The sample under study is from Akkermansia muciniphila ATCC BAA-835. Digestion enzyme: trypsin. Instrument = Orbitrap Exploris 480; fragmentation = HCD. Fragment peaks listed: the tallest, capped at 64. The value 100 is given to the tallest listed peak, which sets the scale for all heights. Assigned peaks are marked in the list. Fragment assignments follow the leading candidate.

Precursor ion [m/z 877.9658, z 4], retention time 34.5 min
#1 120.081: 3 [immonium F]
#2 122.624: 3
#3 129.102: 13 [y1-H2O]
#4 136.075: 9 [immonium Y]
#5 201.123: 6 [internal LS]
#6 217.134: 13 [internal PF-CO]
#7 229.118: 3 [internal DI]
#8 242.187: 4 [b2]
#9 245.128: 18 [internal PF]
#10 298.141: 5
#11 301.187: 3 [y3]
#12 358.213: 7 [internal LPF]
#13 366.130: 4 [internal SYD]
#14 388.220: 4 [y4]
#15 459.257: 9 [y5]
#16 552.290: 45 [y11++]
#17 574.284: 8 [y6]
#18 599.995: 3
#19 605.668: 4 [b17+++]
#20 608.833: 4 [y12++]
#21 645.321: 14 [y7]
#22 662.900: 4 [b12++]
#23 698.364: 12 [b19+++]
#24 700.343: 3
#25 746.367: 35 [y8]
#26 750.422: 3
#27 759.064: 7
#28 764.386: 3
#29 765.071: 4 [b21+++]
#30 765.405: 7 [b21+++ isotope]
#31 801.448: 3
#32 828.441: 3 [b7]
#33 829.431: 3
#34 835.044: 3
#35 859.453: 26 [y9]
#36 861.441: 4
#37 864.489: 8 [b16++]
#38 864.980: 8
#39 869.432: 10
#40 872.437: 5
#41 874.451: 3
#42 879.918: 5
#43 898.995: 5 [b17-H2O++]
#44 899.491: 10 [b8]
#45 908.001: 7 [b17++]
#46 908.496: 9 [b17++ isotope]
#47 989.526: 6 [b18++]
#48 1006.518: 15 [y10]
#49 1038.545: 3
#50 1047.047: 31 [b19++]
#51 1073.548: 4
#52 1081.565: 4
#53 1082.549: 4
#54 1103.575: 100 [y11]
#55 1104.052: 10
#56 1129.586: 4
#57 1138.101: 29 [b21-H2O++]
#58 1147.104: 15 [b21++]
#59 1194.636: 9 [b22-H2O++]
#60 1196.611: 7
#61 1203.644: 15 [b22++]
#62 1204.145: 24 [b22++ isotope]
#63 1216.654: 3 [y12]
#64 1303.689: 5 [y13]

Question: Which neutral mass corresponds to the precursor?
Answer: (m/z − 1.00728) × 4 = 3507.834 Da.

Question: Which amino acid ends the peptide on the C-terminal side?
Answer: Lysine (K).

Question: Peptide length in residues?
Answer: 33 amino acid residues.

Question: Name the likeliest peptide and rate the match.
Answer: IKEEAEKAKIALSSTQSYDISLPFITADASGPK
Reliability: very high, 99%